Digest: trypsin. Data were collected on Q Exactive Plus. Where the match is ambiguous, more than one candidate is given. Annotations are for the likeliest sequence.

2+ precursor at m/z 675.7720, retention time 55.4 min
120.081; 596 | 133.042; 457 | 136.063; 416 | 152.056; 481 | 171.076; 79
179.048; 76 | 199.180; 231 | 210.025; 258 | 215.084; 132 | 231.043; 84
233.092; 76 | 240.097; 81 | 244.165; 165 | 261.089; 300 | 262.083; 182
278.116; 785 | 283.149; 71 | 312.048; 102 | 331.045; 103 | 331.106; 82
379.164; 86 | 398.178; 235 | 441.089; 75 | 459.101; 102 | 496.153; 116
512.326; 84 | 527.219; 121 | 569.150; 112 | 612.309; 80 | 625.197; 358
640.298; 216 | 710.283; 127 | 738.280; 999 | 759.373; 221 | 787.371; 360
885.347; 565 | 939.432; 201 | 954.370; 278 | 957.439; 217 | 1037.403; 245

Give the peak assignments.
{"b6": 738.280, "y2": 278.116, "Imm-F": 120.081, "b7": 885.347, "Imm-C(cam)": 133.042, "b7-H3PO4": 787.371, "b5": 625.197, "b8-H2O": 954.370, "b4-H3PO4": 398.178, "b6-H3PO4": 640.298, "int TC(cam)": 262.083, "a6": 710.283, "b5-H3PO4": 527.219, "b4": 496.153, "y3": 379.164, "b3-H3PO4": 283.149}

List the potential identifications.
RGS(ph)DELFSTC(cam)V
Assignment confidence: 0.99
Lower-ranked matches: none

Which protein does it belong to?
Polypyrimidine tract-binding protein 1 (PTBP1, P26599), residues 14 to 24.

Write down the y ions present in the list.
y2 and y3.